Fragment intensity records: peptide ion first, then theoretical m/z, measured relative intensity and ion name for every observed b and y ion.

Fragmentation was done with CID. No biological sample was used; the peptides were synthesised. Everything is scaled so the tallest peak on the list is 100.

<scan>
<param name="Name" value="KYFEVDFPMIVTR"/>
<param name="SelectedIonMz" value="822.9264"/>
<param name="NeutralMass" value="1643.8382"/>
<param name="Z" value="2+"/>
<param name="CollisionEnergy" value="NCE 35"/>
<peak_mz>276.167 292.166 358.710 375.235 439.234 488.319 489.758 539.292 568.277 579.270 603.813 619.360 635.812 667.345 677.347 685.347 716.412 735.870 758.879 782.372 863.481 929.440 978.508 1026.493 1077.576 1157.534 1206.619 1270.618 1353.687 1369.686 1470.734 1516.750</peak_mz>
<I>3 5 3 8 5 3 1 4 7 2 2 5 2 20 3 2 69 3 7 46 100 21 95 4 51 3 33 7 47 4 3 24</I>
<annotation>"y(2)" "b(2)" "y(6)(2+)" "y(3)" "b(3)" "y(4)" "y(8)(2+)" "y(9)(2+)" "b(4)" "b(9)(2+)" "y(10)(2+)" "y(5)" "b(10)(2+)" "b(5)" "y(11)(2+)" "b(11)(2+)" "y(6)" "b(12)(2+)" "y(12)(2+)" "b(6)" "y(7)" "b(7)" "y(8)" "b(8)" "y(9)" "b(9)" "y(10)" "b(10)" "y(11)" "b(11)" "b(12)" "y(12)"</annotation>
</scan>

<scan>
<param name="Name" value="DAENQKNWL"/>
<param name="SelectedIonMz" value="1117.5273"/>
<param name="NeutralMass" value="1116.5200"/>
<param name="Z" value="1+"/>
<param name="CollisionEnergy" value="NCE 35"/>
<peak_mz>430.157 558.215 560.319 686.310 688.378 800.353 802.421 931.463 986.433 1002.500</peak_mz>
<I>3 18 12 8 4 42 11 5 100 34</I>
<annotation>"b(4)" "b(5)" "y(4)" "b(6)" "y(5)" "b(7)" "y(6)" "y(7)" "b(8)" "y(8)"</annotation>
</scan>

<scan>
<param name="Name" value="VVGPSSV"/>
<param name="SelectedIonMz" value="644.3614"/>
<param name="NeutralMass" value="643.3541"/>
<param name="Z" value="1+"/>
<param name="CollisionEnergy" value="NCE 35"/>
<peak_mz>205.118 256.166 292.150 353.218 389.203 440.250 446.225 527.282 545.293</peak_mz>
<I>1 1 2 2 28 7 100 14 9</I>
<annotation>"y(2)" "b(3)" "y(3)" "b(4)" "y(4)" "b(5)" "y(5)" "b(6)" "y(6)"</annotation>
</scan>